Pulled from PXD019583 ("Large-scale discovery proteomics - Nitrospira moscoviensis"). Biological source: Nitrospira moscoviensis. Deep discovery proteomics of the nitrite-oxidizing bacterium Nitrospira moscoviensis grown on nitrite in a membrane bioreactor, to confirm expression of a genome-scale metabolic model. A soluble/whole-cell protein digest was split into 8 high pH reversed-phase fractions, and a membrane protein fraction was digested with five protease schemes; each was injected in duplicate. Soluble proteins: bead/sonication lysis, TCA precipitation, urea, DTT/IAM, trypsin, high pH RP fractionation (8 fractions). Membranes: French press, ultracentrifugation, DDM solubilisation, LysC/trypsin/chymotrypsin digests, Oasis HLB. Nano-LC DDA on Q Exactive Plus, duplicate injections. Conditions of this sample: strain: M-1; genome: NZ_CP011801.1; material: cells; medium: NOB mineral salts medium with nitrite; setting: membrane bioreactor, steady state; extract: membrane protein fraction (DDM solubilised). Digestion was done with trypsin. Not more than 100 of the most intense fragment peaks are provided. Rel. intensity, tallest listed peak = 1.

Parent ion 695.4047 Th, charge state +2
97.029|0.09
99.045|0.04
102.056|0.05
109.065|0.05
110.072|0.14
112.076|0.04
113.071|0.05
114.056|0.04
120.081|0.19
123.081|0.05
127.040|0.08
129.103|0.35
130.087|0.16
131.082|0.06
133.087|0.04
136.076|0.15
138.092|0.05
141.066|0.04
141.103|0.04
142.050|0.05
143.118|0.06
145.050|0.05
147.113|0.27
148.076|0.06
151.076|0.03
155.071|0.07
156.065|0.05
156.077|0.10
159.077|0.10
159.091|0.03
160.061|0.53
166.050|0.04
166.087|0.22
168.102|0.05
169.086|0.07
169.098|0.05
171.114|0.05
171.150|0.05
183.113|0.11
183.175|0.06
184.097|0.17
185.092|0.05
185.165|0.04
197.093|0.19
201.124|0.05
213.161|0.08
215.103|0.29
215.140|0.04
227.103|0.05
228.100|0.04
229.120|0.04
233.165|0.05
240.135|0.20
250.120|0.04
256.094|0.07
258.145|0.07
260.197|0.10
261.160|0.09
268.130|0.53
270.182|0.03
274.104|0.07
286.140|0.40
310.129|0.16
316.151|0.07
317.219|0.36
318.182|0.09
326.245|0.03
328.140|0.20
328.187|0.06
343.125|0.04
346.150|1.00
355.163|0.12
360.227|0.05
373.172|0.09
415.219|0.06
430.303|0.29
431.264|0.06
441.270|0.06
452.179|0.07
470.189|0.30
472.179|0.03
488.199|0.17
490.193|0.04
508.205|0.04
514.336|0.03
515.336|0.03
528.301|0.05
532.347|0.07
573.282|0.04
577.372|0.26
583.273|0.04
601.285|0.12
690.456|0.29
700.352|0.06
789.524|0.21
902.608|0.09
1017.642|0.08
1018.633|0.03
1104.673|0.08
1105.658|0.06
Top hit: (+27.99)-VSASDLVLFLGLK (highly likely)
Calculated mass: 1388.7915 Da
Error: +2.4 ppm
Intensity explained: 56%
From protein: Uncharacterized protein (NITMOv2_0954, A0A0K2G8V4)
Species: Nitrospira moscoviensis
Order not shown by the fragments: V1-S2
Fragment assignments: 268.13 = b3-H2O; 286.14 = b3; 317.22 = y3; 129.10 = y1-H2O; 470.19 = b5-H2O; 215.10 = b2; 690.46 = y6; 430.30 = y4; 147.11 = y1; 577.37 = y5; 789.52 = y7; 120.08 = immonium F; 197.09 = b2-H2O; 488.20 = b5; 130.09 = y1-NH3; 601.29 = b6; 355.16 = b4-H2O; 260.20 = y2; 159.08 = internal SA; 318.18 = internal FLG; 902.61 = y8; 373.17 = b4; 261.16 = internal LF; 1017.64 = y9; 1104.67 = y10; 213.16 = internal LV; 316.15 = internal SDL; 256.09 = internal ASD-H2O; 274.10 = internal ASD; 258.15 = a3; 143.12 = internal LG-CO; 131.08 = internal SA-CO; 431.26 = internal LFLG; 700.35 = b7; 415.22 = internal SDLV; 328.19 = internal DLV; 441.27 = internal DLVL; 360.23 = internal VLF; 201.12 = internal DL-CO; 233.17 = internal LF-CO; 171.11 = internal LG; 229.12 = internal DL; 583.27 = b6-H2O; 185.17 = internal LV-CO; 141.07 = internal SA-H2O; 326.25 = internal LVL